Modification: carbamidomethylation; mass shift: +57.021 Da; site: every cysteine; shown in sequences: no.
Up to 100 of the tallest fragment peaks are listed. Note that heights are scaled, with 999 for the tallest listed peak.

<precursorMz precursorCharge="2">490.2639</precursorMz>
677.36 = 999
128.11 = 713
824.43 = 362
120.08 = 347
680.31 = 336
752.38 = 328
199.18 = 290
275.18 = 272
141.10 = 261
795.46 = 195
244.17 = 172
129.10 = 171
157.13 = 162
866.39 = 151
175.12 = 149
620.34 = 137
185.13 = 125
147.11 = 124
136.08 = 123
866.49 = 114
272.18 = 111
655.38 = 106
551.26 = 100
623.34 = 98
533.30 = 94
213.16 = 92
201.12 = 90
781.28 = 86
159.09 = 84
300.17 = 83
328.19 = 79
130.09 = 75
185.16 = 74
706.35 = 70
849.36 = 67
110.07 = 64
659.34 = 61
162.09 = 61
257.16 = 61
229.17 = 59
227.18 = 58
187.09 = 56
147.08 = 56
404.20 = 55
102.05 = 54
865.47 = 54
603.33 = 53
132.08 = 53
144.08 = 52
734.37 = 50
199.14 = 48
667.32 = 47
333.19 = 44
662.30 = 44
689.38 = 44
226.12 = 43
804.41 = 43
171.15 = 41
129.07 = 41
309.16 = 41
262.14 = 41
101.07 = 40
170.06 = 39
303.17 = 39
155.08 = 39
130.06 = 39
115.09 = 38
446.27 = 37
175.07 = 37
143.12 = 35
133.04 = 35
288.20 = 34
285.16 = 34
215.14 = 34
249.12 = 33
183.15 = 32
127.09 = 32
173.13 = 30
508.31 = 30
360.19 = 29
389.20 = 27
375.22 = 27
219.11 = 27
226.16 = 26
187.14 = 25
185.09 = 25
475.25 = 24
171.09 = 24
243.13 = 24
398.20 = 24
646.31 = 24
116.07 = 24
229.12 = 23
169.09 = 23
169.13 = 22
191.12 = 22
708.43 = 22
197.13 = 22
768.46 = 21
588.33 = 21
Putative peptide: [Acetyl]-LFGSSISAR
P(correct): 80%
Could also be: other (prob. 20%)
Interpreted peaks: immonium F = 120.08 | a1 = 128.11 | y1 = 175.12 | a2 = 275.18 | b2-H2O = 285.16 | b2 = 303.17 | y3 = 333.19 | b3 = 360.19 | y4 = 446.27 | y5 = 533.30 | y6 = 620.34 | y7-H2O = 659.34 | y7 = 677.36 | b7 = 734.37 | y8 = 824.43

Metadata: Source species: Nicotiana benthamiana. The sample: material: leaf nuclear fractions and isolated Cajal bodies; extract: fluorescence-activated sorted nuclei and particles, crosslink reversed; method: label-free, Orbitrap Exploris 480, top20 HCD; pooled peak list. Proteolysis: trypsin. These are deconvoluted peaks, so an ion of higher charge, the precursor included, can appear at its 1+ m/z.